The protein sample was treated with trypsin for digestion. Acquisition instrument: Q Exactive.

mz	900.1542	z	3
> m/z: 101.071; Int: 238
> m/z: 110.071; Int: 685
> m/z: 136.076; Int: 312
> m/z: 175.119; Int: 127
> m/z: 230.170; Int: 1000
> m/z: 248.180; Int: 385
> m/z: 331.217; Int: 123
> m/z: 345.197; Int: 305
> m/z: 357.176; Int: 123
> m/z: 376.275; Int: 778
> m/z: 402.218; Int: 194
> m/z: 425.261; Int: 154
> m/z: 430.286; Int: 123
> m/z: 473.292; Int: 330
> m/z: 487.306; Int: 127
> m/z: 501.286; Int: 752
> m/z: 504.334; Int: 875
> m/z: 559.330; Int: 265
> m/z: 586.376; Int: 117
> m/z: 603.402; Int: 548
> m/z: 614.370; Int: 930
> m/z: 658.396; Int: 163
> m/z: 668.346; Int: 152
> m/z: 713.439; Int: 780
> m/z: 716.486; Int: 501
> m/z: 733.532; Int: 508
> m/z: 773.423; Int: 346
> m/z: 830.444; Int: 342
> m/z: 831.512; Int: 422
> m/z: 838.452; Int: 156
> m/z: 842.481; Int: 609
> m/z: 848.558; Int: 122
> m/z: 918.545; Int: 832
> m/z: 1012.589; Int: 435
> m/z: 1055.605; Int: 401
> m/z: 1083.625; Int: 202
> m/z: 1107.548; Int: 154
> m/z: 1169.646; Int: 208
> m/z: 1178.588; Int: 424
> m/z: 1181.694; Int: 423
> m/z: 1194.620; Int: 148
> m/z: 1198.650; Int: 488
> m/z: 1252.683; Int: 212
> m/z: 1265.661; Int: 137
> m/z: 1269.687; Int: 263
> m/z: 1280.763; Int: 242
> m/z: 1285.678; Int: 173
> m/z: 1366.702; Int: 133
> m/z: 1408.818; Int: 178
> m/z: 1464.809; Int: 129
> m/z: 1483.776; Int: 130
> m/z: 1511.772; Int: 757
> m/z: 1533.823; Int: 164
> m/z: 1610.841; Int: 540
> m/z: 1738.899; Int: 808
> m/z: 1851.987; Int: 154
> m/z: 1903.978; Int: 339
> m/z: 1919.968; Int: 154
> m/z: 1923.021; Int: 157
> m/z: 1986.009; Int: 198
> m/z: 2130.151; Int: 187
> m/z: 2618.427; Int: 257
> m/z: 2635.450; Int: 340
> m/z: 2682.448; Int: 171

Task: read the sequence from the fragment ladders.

The precursor is at m/z 900.1542, its charge is 3+, and its neutral mass is 2697.441 Da.

Here is the y series, read from the C-terminus and starting from water plus a proton (19.018):
y1 376.275: +357.257 = K(+229.16)
y2 504.334: +128.059 = Q
y3 603.402: +99.068 = V
y4 716.486: +113.084 = L/I
y5 831.512: +115.026 = D
y6 918.545: +87.033 = S
y7 1055.605: +137.060 = H
y8 1169.646: +114.041 = N
y(n) 1986.009: +816.363 = residues not identified by this step
Delta (MH+ - last y): 712.44 = residues not identified by this step

b series | from N-terminus | start H+ (1.007):
b1 345.197: +344.190 = D with the terminal +229.16
b2 402.218: +57.021 = G
b3 501.286: +99.068 = V
b4 614.370: +113.084 = L/I
b5 713.439: +99.069 = V
b6 842.481: +129.042 = E
b8 1012.589: +170.108 = possibly A + V, or G + L/I
b9 1083.625: +71.036 = A
b10 1198.650: +115.025 = D
b11 1269.687: +71.037 = A

Joining the ladders at b 1269.687 and y 1169.646: 260.12 = possibly L/I + M(+15.99), or P + Y

Putting the steps together: [+229.1629]-DGVLVE{170.108}ADA{260.12}NHSDLVQK[+229.1629]. This is not a full sequence. Leu and Ile weigh the same, so both are written L.

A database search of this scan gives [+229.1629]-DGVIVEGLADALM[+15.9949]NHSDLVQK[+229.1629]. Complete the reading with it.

Gap 170.108 -> GL (170.106)
Gap 260.12 -> LM[+15.9949] (260.119)
Total: 2697.441 Da calculated, 2697.441 Da from the precursor.

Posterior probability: 0.99
Fragment ions:
101.071,immonium Q
110.071,immonium H
230.170,whole tag
345.197,b1
357.176,internal GLAD
376.275,y1
402.218,b2
473.292,a3
487.306,y2-NH3
501.286,b3
504.334,y2
586.376,y3-NH3
603.402,y3
614.370,b4
713.439,b5
716.486,y4
831.512,y5
842.481,b6
918.545,y6
1012.589,b8
1055.605,y7
1083.625,b9
1169.646,y8
1198.650,b10
1252.683,y9-CH4SO
1269.687,b11
1483.776,y11-NH3
1986.009,y16